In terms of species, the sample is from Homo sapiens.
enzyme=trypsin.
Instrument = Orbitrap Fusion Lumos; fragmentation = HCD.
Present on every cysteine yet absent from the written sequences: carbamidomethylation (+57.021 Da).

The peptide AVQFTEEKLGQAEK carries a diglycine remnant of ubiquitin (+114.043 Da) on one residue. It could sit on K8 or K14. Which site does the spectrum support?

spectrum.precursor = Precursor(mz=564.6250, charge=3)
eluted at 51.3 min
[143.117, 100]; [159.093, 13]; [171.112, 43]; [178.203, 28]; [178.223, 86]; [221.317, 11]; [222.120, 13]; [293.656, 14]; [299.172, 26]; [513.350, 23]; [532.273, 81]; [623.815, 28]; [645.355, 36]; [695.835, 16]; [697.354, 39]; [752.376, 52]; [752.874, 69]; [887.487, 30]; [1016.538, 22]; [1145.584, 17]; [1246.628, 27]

The peptide is AVQFTEEK(gg)LGQAEK; the site is K8. The ions y5 at 532.273 and y6 at 645.355 fit K8 and not K14.

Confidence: confident
Fragment ions:
143.117: a2
171.112: b2
299.172: b3
532.273: y5
623.815: y10(2+)
645.355: y6
697.354: y11(2+)
752.376: y12-18(2+)
752.874: y12-17(2+)
887.487: y7
1016.538: y8
1145.584: y9
1246.628: y10